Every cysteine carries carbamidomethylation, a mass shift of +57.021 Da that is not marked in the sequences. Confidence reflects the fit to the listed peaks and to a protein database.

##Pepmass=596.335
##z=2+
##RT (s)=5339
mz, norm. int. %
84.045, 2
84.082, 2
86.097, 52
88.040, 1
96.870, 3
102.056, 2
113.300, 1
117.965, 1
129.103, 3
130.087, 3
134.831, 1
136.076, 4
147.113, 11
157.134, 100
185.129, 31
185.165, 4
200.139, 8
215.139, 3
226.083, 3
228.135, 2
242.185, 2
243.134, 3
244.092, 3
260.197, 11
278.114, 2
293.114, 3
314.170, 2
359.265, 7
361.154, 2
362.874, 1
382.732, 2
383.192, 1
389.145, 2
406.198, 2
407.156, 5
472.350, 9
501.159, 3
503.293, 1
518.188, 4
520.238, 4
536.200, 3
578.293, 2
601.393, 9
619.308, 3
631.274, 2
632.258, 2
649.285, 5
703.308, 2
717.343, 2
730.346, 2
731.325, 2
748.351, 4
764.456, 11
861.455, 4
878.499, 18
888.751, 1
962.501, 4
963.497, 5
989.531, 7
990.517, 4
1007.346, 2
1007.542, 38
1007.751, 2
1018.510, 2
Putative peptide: AIENYELVLK (99%)
Formula: C55H90N12O17; Calculated mass: 1190.6547 Da; Intensity explained: 82%; Protein: RNA polymerase-associated protein CTR9 (CTR9, P89105); Position in protein: 750-759; Species: Saccharomyces cerevisiae; Order not shown by the fragments: A1-I2
Fragment annotation:
84.05: E-H2O immonium
84.08: K-NH3 immonium
86.10: L/I immonium
102.06: E immonium
129.10: y1-H2O
130.09: y1-NH3
136.08: Y immonium
147.11: y1
157.13: a2
185.13: b2
215.14: int(IE-CO)
226.08: int(EN-H2O)
242.19: y2-H2O
243.13: int(IE)
244.09: int(EN)
260.20: y2
278.11: int(NY)
293.11: int(YE)
314.17: b3
359.27: y3
382.73: y6^2+
389.15: int(ENY-H2O)
406.20: int(YEL)
407.16: int(ENY)
472.35: y4
520.24: int(IENY)
536.20: int(ENYE)
601.39: y5
764.46: y6
878.50: y7
989.53: y8-H2O
990.52: y8-NH3
1007.54: y8

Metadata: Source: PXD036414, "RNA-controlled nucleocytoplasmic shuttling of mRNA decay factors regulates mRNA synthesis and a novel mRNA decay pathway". The biological material was derived from Saccharomyces cerevisiae. Digested with trypsin. Precursors were fragmented using HCD; instrument: Q Exactive.